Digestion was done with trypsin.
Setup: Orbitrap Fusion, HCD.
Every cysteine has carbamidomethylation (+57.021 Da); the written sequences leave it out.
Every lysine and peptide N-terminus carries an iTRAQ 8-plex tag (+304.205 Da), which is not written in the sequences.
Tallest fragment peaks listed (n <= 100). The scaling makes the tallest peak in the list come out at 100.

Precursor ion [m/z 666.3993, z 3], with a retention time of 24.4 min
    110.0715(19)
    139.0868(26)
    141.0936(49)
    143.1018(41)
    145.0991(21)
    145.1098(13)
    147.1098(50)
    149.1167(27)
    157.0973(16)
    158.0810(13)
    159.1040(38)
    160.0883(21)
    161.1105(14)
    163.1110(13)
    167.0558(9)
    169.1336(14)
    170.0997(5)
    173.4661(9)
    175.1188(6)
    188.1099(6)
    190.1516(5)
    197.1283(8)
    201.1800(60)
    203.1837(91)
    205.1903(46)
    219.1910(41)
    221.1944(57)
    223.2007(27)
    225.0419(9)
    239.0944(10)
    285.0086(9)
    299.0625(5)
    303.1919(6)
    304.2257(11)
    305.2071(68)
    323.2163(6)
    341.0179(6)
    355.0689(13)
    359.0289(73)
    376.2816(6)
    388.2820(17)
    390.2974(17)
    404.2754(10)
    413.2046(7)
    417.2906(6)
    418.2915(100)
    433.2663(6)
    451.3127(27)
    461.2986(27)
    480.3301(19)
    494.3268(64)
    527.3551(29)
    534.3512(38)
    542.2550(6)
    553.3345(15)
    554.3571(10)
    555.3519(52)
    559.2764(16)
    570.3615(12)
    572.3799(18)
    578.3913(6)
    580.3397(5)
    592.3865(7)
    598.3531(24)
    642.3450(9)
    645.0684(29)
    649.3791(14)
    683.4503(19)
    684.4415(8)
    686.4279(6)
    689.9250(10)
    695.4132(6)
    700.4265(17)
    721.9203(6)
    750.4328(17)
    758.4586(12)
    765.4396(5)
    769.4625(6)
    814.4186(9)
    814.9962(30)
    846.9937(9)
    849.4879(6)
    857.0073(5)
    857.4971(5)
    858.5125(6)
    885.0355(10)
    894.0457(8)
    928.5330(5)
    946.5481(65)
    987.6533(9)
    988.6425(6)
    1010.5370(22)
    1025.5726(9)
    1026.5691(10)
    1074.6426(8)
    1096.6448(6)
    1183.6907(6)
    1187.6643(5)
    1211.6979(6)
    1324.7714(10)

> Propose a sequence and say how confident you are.
1. LHKPVTDM[+15.9949]K (prob. 0.99)

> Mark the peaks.
Imm-H 110.07; intact tag 305.21; a1 390.30; b1 418.29; y1 451.31; b3^2 494.33; a2 527.36; y2-CH4SO 534.35; b2 555.35; y2-H2O 580.34; b5^2 592.39; y2 598.35; p-CH4SO^3 645.07; y3-CH4SO 649.38; y7-CH4SO^2 689.93; b7^2 700.43; y7^2 721.92; y4 814.42; y5-CH4SO 849.49; y6-CH4SO 946.55; b3 987.65; y6 1010.54

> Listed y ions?
y1, y2, y4, y6 and y7.

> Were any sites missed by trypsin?
No site was missed.

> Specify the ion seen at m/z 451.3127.
m/z 451.3127 is identified as y1, representing the last residue (K), charge 1+.

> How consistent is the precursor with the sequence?
The calculated m/z comes out at 666.4042, for an error of -7.3 ppm.